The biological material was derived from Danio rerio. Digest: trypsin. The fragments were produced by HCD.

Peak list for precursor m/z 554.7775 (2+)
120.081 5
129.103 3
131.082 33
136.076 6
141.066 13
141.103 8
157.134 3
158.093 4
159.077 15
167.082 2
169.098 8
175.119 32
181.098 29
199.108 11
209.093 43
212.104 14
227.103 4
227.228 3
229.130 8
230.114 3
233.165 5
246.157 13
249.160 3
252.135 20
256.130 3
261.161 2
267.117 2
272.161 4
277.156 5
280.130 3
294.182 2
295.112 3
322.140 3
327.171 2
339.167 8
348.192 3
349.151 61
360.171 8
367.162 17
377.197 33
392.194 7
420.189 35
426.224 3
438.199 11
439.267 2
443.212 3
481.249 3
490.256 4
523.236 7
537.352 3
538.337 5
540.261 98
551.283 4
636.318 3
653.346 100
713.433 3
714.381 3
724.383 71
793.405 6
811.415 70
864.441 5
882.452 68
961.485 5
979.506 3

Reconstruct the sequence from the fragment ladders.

The neutral mass is 1107.540 Da for the 2+ precursor at m/z 554.7775.

y ions: C-terminus first, starting mass water plus a proton (19.018):
y1 175.119: +156.101 = R
y2 246.157: +71.038 = A
y3 377.197: +131.040 = M
y4 540.261: +163.064 = Y
y5 653.346: +113.085 = L/I
y6 724.383: +71.037 = A
y7 811.415: +87.032 = S
y8 882.452: +71.037 = A
y9 979.506: +97.054 = P
Difference between MH+ and the last y ion: 129.04 = E

Calculated mass 1107.538 Da; matched peptide EPASALYMAR. These steps cannot tell L from I.

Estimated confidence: firm
Labelled peaks:
131.082 → AS-CO internal
136.076 → immonium Y
141.066 → AS-H2O internal
141.103 → PA-CO internal
158.093 → y_1-NH3
159.077 → AS internal
169.098 → PA internal
175.119 → y_1
199.108 → a_2
209.093 → b_2-H2O
212.104 → ASA-H2O internal
227.103 → b_2
229.130 → y_2-NH3
230.114 → ASA internal
246.157 → y_2
249.160 → LY-CO internal
256.130 → PAS internal
267.117 → YM-CO internal
272.161 → SAL internal
277.156 → LY internal
280.130 → b_3-H2O
295.112 → YM internal
348.192 → ALY internal
360.171 → y_3-NH3
367.162 → b_4-H2O
377.197 → y_3
438.199 → b_5-H2O
481.249 → y_9-H2O^2
490.256 → y_9^2
523.236 → y_4-NH3
540.261 → y_4
551.283 → b_6-H2O
636.318 → y_5-NH3
653.346 → y_5
724.383 → y_6
793.405 → y_7-H2O
811.415 → y_7
864.441 → y_8-H2O
882.452 → y_8
979.506 → y_9